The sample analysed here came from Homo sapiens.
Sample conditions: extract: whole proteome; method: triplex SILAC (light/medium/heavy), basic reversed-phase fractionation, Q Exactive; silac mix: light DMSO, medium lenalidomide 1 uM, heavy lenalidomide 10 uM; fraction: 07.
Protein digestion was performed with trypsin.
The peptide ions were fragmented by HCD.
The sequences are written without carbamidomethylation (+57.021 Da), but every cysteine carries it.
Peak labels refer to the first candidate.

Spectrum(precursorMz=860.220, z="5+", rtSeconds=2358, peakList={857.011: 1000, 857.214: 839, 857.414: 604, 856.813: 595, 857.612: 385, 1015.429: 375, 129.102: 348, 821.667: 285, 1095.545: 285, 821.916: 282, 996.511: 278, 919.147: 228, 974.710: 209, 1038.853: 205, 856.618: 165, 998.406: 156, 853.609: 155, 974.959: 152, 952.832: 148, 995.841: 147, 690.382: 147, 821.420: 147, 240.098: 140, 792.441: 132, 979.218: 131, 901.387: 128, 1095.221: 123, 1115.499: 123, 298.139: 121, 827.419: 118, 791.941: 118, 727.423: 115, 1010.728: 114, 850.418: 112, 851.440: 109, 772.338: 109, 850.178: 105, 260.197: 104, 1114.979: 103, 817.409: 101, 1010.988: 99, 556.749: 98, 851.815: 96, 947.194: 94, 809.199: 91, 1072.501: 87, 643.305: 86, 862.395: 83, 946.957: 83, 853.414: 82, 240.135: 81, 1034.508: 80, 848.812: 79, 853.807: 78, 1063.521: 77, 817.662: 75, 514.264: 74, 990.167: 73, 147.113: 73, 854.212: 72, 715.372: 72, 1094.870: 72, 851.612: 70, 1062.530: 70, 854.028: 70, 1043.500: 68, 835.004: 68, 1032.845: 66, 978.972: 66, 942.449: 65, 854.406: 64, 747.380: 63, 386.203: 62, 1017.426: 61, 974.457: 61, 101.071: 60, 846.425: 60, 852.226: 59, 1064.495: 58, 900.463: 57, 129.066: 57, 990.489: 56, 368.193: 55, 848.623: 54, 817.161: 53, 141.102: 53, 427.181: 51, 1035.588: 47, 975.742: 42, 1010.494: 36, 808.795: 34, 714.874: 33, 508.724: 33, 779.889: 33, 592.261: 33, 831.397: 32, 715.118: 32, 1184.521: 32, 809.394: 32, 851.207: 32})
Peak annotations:
147.11  y1 +K
260.20  y2 +L
727.42  y13++
791.94  y14++ +E
690.38  y18+++
919.15  y24+++
952.83  y25+++ +T
995.84  y26+++ +E
1038.85  y27+++ +E
1062.53  y28+++ +A
1094.87  y29+++ +P
808.80  y35^5
386.20  b3 +[+42.0106]-SQK
514.26  b4 +Q
643.31  b5 +E
772.34  b6 +E
901.39  b7 +E
1015.43  b8 +N
556.75  b9++ +P
592.26  b10++ +A
1114.98  b19++
129.10  y1-H2O
240.10  b2-H2O
368.19  b3-H2O
998.41  b8-NH3
856.62  precursor-H2O^5
856.81  precursor-NH3^5
298.14  internal-PAE
427.18  internal-PAEE
101.07  Imm-Q
792.44  y14++ 13C
857.01  precursor-NH3^5 13C
857.21  precursor-NH3^5 13C2
857.41  precursor-NH3^5 13C3
Best candidate: [+42.0106]-SQKQEEENPAEETGEEKQDTQEKEGILPERAEEAKLK
How sure: good, 90%
Not ruled out: n/a
Modified residues: acetylation on the N-terminus; Chemical formula: C178H290N50O73; Cleavages seen: 17 of 36; Protein: Alpha-endosulfine (ENSA, O43768); Protein's organism: Homo sapiens; Neutral mass: 4296.064 Da